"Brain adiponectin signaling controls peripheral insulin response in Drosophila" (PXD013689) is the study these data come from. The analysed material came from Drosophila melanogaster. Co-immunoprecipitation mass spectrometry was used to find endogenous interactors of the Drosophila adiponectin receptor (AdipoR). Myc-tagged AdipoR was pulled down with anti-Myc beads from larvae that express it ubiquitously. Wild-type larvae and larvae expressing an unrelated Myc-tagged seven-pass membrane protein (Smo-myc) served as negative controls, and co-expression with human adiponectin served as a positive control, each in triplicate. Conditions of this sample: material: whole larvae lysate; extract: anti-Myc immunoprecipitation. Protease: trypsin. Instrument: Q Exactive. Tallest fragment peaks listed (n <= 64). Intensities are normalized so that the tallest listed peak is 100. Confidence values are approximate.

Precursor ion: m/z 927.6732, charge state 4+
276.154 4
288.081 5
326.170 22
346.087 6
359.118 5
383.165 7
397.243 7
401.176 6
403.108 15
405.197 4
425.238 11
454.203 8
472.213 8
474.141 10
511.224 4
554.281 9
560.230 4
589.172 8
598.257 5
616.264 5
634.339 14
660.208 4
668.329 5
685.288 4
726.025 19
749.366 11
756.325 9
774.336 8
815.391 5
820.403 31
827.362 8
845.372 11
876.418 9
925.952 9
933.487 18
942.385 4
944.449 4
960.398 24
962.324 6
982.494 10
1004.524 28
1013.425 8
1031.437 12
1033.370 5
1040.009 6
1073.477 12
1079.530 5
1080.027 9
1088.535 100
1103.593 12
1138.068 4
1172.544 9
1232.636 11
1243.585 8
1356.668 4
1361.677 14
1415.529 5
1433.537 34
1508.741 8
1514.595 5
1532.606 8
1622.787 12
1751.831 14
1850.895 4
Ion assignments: 276.154: y2, 405.197: y3, 634.339: y5, 749.366: y6, 820.403: y7, 933.487: y8, 1004.524: y9, 1103.593: y10, 1232.636: y11, 1361.677: y12, 1508.741: y13, 1622.787: y14, 1751.831: y15, 876.418: y15^2+, 1850.895: y16, 925.952: y16^2+, 982.494: y17^2+, 1040.009: y18^2+, 1088.535: y19^2+, 726.025: y19^3+, 1138.068: y20^2+, 401.176: b6, 472.213: b7, 616.264: b9, 774.336: b11, 845.372: b12, 960.398: b13, 1031.437: b14, 1433.537: b18, 1532.606: b19, 1079.530: y19-H2O^2+, 1080.027: y19-NH3^2+, 383.165: b6-H2O, 454.203: b7-H2O, 511.224: b8-H2O, 598.257: b9-H2O, 685.288: b10-H2O, 756.325: b11-H2O, 827.362: b12-H2O, 942.385: b13-H2O, 1013.425: b14-H2O, 1415.529: b18-H2O, 1514.595: b19-H2O, 288.081: int GDD, 326.170: int PDL, 346.087: int DDD, 359.118: int DAGD, 403.108: int GDDD, 425.238: int VPDL, 554.281: int PDLVE
Match: SGAGGAAGSSAADAGDDDVPDLVENFEEVAIADTKEEK, 99%
Formula: C153H239N41O66 | Error: +0.8 ppm | Explained intensity: 87% | Backbone bonds with an ion: 25 of 37 | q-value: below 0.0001 | From protein: Transcription factor BTF3 (bic, Q7KM15) | Position in protein: 124-161 | Protein's organism: Drosophila melanogaster | Observed mass: 3706.664 Da | Residues the ladder does not order: S1-A6, G8-S9, S10-A11, G15-D18, T34-K35, E37-K38